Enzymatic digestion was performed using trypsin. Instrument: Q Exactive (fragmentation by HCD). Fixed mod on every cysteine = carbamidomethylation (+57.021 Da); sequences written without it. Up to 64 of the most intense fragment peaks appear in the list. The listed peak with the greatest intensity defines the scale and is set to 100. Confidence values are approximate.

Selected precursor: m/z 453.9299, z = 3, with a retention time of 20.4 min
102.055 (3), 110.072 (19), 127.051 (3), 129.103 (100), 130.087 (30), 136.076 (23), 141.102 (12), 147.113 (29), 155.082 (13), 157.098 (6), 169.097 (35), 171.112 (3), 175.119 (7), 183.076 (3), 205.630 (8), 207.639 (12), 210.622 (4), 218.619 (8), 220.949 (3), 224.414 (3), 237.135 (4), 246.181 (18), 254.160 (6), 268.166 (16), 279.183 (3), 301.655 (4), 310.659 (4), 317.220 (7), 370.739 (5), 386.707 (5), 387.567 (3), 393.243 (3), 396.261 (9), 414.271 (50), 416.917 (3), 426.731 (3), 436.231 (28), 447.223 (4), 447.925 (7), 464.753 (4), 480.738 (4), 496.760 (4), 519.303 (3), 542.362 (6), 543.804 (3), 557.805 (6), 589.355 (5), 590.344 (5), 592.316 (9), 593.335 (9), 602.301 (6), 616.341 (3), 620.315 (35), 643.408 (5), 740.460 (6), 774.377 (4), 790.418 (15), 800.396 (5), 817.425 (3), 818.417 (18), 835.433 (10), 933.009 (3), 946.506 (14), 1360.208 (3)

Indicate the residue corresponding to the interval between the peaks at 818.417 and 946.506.
The gap comes to 128.089. The residue that fits is lysine (K), residue mass 128.095.

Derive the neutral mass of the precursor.
With 1.00728 as the proton mass, (m/z − 1.00728) × 3 = 1358.768 Da.

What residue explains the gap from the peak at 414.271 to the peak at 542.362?
With a residue mass of 128.095, lysine (K) matches the gap of 128.091.

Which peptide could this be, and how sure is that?
1. (-17.03)-QAPRPSPTKPAVK [confident, 99%]

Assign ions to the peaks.
129.10 y1-H2O
414.27 y4
620.32 b6
169.10 int. AP
130.09 y1-NH3
147.11 y1
436.23 b4
818.42 b8
246.18 y2
268.17 int. PAV
790.42 a8
946.51 b9
155.08 a2
207.64 y4^2+
141.10 int. AP-CO
396.26 y4-H2O
592.32 a6
218.62 b4^2+
447.93 prec-H2O^3+
317.22 y3
254.16 int. PR
602.30 b6-H2O
542.36 y5
740.46 y7
557.81 b11^2+
800.40 b8-H2O
643.41 y6
589.36 y11^2+
370.74 y7^2+
301.66 b6-H2O^2+
464.75 b9-H2O^2+
310.66 b6^2+
183.08 b2
393.24 y11^3+
171.11 int. AV
416.92 y12^3+